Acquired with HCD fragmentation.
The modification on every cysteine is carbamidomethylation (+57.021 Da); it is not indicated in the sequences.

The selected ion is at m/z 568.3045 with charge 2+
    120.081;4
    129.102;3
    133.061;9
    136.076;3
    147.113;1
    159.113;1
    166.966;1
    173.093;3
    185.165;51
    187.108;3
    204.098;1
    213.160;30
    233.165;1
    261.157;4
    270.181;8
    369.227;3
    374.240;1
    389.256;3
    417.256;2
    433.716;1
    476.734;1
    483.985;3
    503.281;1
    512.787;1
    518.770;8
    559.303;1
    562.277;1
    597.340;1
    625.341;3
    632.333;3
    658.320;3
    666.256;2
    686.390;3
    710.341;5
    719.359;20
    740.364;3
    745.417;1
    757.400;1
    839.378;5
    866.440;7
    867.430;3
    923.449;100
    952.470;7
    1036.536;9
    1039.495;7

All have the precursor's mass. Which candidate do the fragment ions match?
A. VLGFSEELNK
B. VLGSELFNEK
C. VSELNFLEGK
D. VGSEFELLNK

A.

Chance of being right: 99%
What each peak is: 120.081 [immonium F]; 129.102 [y_1-H2O]; 147.113 [y_1]; 185.165 [a_2]; 213.160 [b_2]; 261.157 [y_2]; 270.181 [b_3]; 374.240 [y_3]; 389.256 [a_4]; 417.256 [b_4]; 433.716 [y_7++]; 503.281 [y_4]; 518.770 [y_9++]; 559.303 [p-H2O++]; 632.333 [y_5]; 719.359 [y_6]; 923.449 [y_8]; 1036.536 [y_9]